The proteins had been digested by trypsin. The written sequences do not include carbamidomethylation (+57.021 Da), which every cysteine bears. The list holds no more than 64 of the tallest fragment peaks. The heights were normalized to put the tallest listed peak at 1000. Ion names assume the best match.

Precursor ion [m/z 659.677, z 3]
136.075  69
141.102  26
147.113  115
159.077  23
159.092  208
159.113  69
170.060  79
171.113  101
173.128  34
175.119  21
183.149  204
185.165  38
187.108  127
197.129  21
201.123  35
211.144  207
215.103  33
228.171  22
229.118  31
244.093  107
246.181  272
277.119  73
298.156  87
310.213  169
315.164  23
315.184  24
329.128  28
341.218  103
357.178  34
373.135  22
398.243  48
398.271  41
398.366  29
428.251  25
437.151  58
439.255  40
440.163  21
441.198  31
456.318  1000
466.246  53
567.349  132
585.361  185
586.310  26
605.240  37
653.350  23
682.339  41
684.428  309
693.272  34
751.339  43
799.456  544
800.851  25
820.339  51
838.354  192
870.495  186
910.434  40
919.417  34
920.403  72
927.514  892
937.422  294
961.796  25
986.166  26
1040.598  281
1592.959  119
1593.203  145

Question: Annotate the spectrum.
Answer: {"y1": 147.113, "immonium W": 159.092, "int. SV-CO": 159.113, "int. LG": 171.113, "int. PI-CO": 183.149, "int. SV": 187.108, "int. VE-CO": 201.123, "int. PI": 211.144, "int. DV": 215.103, "y2-H2O": 228.171, "int. VE": 229.118, "int. GAD": 244.093, "y2": 246.181, "int. FE": 277.119, "b2-NH3": 298.156, "int. PIV": 310.213, "b2": 315.184, "int. VLGA": 341.218, "int. LGAD": 357.178, "int. FEC": 437.151, "int. VEPI": 439.255, "int. DVEP": 441.198, "y4": 456.318, "y5-H2O": 567.349, "y5": 585.361, "y6": 684.428, "y7": 799.456, "b6-H2O": 820.339, "b6": 838.354, "y8": 870.495, "b7-H2O": 919.417, "b7-NH3": 920.403, "y9": 927.514, "b7": 937.422, "y10": 1040.598}

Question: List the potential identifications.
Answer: WKFECSVLGADVEPIVK
Estimated confidence: confident
Competing matches: none